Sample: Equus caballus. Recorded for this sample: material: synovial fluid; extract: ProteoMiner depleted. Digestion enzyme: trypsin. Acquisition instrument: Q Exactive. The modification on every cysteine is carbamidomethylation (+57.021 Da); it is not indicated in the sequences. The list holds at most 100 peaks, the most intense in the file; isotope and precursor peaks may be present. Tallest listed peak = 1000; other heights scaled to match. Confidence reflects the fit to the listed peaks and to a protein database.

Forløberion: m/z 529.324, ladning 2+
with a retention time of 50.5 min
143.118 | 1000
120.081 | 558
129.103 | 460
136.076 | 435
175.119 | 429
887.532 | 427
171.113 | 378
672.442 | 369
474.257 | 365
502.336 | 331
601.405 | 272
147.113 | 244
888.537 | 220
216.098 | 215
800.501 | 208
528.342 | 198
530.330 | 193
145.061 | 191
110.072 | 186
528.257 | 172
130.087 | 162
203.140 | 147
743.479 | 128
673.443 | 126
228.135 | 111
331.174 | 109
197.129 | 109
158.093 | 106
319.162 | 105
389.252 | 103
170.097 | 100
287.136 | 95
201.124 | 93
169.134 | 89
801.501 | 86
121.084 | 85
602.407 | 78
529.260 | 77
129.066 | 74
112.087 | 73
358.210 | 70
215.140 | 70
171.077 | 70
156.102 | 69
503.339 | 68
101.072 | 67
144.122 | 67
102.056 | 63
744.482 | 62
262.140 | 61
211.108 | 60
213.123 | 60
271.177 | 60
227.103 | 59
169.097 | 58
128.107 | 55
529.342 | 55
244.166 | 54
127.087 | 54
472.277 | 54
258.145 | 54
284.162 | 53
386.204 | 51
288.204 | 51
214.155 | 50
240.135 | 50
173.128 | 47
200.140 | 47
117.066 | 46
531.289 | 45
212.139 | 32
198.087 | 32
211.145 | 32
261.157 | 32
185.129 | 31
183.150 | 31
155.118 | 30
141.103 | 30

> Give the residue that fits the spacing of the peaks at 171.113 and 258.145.
A difference of 87.032 is observed; it matches serine (S), residue mass 87.032.

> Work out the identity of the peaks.
| m/z | ion |
|---|---|
| 101.07 | int(GA-CO) |
| 112.09 | imm. R-NH3 |
| 117.07 | int(SG-CO) |
| 129.07 | int(GA) |
| 143.12 | a2 |
| 144.12 | a2 M+1 |
| 145.06 | int(SG) |
| 158.09 | y1-NH3 |
| 171.11 | b2 |
| 173.13 | int(LS-CO) |
| 175.12 | y1 |
| 197.13 | int(LT-H2O) |
| 198.09 | int(SGA-H2O) |
| 201.12 | int(LS) |
| 215.14 | int(LT) |
| 216.10 | int(SGA) |
| 240.14 | b3-H2O |
| 258.15 | b3 |
| 271.18 | y2-NH3 |
| 287.14 | int(SGAA) |
| 288.20 | y2 |
| 358.21 | a5 |
| 386.20 | b5 |
| 389.25 | y3 |
| 502.34 | y4 |
| 503.34 | y4 M+1 |
| 601.41 | y5 |
| 602.41 | y5 M+1 |
| 672.44 | y6 |
| 673.44 | y6 M+1 |
| 743.48 | y7 |
| 744.48 | y7 M+1 |
| 800.50 | y8 |
| 801.50 | y8 M+1 |
| 887.53 | y9 |
| 888.54 | y9 M+1 |

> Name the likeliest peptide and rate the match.
GLSGAAVLTLR
Assignment confidence: 99%

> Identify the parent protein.
Aminopeptidase B (RNPEP, F6Y2D5), residues 100 to 110.

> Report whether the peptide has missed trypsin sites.
There are none.

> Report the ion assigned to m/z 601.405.
Ion: y5. m/z: 601.405. Corresponds to the last 5 residues (VLTLR), charge 1+.

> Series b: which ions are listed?
b2, b3 and b5.